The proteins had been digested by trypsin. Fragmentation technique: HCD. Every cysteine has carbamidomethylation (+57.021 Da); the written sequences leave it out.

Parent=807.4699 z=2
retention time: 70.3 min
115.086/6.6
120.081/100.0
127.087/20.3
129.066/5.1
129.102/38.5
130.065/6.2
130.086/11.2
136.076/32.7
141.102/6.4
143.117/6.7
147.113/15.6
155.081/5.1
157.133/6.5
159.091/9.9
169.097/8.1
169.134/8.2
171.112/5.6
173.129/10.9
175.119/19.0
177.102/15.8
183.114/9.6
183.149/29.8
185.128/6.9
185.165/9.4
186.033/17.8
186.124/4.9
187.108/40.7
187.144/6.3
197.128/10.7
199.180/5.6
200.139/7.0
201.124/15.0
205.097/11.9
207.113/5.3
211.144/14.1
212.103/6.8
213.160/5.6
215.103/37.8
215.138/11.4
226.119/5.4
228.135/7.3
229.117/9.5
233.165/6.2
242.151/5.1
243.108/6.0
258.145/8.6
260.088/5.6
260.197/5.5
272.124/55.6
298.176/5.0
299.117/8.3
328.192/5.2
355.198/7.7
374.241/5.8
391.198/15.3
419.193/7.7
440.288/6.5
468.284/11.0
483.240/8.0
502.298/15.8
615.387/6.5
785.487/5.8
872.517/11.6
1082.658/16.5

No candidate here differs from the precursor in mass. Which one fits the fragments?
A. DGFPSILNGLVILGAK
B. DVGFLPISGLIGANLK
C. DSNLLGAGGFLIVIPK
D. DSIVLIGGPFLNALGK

B
Ion matches (b and y): 1 for A, 11 for B, 1 for C and 3 for D.

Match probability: 0.99
Interpreted peaks: 147.113 y1 | 260.197 y2 | 374.241 y3 | 502.298 y5 | 615.387 y6 | 785.487 y8 | 872.517 y9 | 1082.658 y11 | 215.103 b2 | 272.124 b3 | 419.193 b4 | 129.102 y1-H2O | 130.086 y1-NH3 | 187.108 a2 | 391.198 a4 | 242.151 int. IGA | 243.108 int. GAN | 258.145 int. ISG | 298.176 int. PIS | 355.198 int. PISG | 468.284 int. PISGL | 120.081 Imm-F